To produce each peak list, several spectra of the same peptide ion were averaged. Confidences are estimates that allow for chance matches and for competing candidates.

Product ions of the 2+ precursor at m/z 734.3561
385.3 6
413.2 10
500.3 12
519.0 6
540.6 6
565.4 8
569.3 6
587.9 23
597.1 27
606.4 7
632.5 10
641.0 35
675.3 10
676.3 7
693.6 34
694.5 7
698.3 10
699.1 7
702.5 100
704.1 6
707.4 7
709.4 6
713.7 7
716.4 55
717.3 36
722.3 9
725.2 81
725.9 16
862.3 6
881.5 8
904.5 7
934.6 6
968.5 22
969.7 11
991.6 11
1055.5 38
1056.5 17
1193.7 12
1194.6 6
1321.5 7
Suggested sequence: GFAHSSFQM(+15.99)ALQK
Posterior probability: 99%
Close rivals: nothing close
PTMs: oxidation on M9
Matched intensity: 50%
Backbone bonds with an ion: 8 of 12
Organism: Schizosaccharomyces pombe
Peak assignments:
725.2 → p-H2O(2+)
716.4 → b7-H2O or y6-H2O
1055.5 → y9
597.1 → y10(2+)
587.9 → y10-H2O(2+)
968.5 → y8
1056.5 → y9 iso1
500.3 → b5
1193.7 → b11
632.5 → y11(2+)
413.2 → b4
881.5 → y7
1321.5 → b12
606.4 → y5
569.3 → b6-H2O
385.3 → a4
862.3 → b8
1194.6 → b11 iso1

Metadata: The sample was obtained from Schizosaccharomyces pombe. These are CID spectra. The fragment scans are low resolution (about ±0.5 m/z).